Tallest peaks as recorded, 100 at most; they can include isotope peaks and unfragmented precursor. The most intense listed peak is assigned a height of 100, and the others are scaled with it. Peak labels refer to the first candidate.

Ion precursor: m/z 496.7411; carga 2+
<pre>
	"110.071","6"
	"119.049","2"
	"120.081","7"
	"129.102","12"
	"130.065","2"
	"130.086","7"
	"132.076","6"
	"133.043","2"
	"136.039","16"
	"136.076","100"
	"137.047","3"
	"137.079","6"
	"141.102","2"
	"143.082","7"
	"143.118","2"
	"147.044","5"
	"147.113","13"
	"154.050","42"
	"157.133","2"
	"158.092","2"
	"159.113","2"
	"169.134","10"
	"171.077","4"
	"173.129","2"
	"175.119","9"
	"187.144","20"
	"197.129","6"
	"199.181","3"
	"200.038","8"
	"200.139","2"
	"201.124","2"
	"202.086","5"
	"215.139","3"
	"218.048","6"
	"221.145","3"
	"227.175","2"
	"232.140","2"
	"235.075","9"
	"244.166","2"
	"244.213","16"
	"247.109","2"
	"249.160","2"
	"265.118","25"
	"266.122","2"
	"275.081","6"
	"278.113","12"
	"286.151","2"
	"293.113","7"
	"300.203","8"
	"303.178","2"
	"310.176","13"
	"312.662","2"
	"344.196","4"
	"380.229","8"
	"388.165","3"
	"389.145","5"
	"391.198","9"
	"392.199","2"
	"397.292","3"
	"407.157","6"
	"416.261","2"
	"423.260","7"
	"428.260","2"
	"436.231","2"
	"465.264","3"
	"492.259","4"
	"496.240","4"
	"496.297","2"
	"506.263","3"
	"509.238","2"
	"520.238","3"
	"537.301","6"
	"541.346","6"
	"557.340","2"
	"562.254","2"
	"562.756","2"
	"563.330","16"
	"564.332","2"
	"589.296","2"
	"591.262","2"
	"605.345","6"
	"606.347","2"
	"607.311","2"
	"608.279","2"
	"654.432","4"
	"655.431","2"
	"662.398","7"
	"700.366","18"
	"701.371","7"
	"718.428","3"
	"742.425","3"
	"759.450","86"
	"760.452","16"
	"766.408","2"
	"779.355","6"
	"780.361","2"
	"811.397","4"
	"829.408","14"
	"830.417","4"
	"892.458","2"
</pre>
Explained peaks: 147.113 [y(1)], 310.176 [y(2)], 423.260 [y(3)], 537.301 [y(4)], 700.366 [y(5)], 829.408 [y(6)], 293.113 [b(2)], 129.102 [y(1)-H2O], 130.086 [y(1)-NH3], 811.397 [y(6)-H2O], 265.118 [a(2)], 389.145 [internal EYN-H2O], 391.198 [internal YNL], 407.157 [internal EYN], 520.238 [internal EYNL], 136.076 [Imm-Y], 137.079 [Imm-Y isotope], 266.122 [a(2) isotope], 392.199 [internal YNL isotope], 701.371 [y(5) isotope], 830.417 [y(6) isotope]
Suggested sequence: YEYNLYK (99%)
Elemental formula: C48H65N9O14
Backbone bonds with an ion: 6 of 6
Stretches of unproven order: none
Probably co-isolated: SM[Oxidation]PVFLQR (2+, m/z 497.26): 175.119 [y(1)], 235.075 [b(2)], 303.178 [y(2)], 416.261 [y(3)], 563.330 [y(4)], 662.398 [y(5)], 759.450 [y(6)]

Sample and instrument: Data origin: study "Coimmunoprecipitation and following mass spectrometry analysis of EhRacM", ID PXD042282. Sample organism: Entamoeba histolytica HM-1:IMSS. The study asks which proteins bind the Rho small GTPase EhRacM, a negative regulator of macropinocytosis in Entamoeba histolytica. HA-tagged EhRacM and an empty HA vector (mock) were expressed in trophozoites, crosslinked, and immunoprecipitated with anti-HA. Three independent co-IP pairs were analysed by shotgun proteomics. Recorded for this sample: strain: HM-1:IMSS; material: trophozoites; genotype: empty vector (pEhEx-HA mock); treatment: DSP crosslinking; medium: BIS medium; extract: anti-HA co-immunoprecipitation eluate. The peptides result from digestion with trypsin. For these measurements the instrument was Orbitrap Fusion Lumos.